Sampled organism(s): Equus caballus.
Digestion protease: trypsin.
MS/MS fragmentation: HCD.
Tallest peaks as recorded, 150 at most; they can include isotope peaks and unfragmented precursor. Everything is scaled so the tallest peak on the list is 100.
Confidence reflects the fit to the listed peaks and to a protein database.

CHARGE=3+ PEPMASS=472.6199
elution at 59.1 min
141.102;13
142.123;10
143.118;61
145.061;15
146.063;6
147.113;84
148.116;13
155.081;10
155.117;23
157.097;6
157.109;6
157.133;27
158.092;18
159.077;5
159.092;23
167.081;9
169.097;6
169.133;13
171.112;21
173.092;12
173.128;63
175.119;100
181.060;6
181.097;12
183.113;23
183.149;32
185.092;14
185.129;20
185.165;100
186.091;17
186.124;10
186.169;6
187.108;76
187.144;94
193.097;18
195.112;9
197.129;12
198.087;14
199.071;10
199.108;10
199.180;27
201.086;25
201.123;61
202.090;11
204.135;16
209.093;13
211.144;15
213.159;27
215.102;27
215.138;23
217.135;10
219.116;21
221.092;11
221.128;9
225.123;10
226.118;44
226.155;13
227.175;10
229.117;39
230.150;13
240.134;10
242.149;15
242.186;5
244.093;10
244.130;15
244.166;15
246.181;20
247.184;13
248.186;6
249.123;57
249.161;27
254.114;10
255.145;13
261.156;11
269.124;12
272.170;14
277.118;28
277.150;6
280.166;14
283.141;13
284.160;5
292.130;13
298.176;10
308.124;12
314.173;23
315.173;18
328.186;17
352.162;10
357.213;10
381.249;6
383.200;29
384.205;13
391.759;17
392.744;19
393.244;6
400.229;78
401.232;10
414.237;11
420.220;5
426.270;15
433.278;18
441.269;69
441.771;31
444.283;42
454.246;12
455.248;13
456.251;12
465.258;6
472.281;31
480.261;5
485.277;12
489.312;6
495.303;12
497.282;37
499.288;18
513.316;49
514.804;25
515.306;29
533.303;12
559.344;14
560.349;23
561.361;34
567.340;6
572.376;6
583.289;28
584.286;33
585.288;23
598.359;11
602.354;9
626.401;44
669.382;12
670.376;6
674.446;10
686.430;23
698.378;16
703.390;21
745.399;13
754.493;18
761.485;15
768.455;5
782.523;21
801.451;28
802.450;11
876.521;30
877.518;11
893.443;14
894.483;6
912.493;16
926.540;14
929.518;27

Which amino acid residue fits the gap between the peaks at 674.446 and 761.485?
The observed gap, 87.039, agrees with the residue mass of serine (S), 87.032.

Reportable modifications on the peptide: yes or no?
No, none.

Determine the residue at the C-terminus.
The residue is lysine (K).

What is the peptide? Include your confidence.
VLDVLDSIKTKGK (confidence 99%)

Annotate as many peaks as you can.
y(1) = 147.11, y(1) 13C = 148.12, a(2) = 185.17, y(2)-H2O = 186.12, a(2) 13C = 186.17, y(2)-NH3 = 187.11, y(2) = 204.14, b(2) = 213.16, b(3) = 328.19, y(7)(2+) = 381.25, y(4) = 433.28, y(9)(2+) = 495.30, y(5) = 561.36, b(11)-NH3(2+) = 598.36, y(11)(2+) = 602.35, y(6) = 674.45, y(7) = 761.49, y(8) = 876.52, y(8) 13C = 877.52
Likely co-fragmented peptide: SGYLAGDKLLPQR, 3+, precursor 473.26. Ions: b(2) = 145.06, y(1) = 175.12, b(3) = 308.12, y(3) = 400.23, y(4) = 513.32, y(5) = 626.40, y(6) = 754.49, y(8) = 926.54